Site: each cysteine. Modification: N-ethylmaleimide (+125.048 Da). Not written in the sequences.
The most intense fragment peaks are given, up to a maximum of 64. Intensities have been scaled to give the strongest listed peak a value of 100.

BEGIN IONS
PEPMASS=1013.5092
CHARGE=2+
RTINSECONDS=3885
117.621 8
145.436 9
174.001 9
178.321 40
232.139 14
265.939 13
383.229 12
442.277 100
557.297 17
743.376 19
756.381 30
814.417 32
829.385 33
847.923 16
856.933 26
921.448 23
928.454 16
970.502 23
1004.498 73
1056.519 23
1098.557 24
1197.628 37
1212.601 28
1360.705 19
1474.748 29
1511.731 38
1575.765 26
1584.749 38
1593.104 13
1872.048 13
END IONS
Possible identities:
1. IAEHTNYVQGVAWDPLGR: 0.65
2. IAEHTNYVQGVAWDPIGR: 0.35
Neutral mass: 2025.004 Da
Fragment assignments (best match): 442.277 is y4, 1004.498 is parent-H2O++, 1584.749 is b14, 1197.628 is y11, 829.385 is b7, 814.417 is y7, 1474.748 is y13, 1212.601 is b11, 856.933 is y15++, 1575.765 is y14, 1098.557 is y10, 970.502 is y9, 921.448 is y16++, 1056.519 is b9, 1360.705 is y12, 743.376 is y6, 557.297 is y5, 928.454 is b8, 847.923 is y15-H2O++, 232.139 is y2

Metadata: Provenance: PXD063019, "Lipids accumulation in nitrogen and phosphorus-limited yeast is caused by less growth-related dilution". Species in the dataset: Yarrowia lipolytica and Rhodotorula toruloides. Experimental condition: strain: IFO0880; material: cells; method: label-free data-dependent acquisition, Orbitrap Fusion Lumos. The sample was digested using trypsin. The data were collected using HCD fragmentation.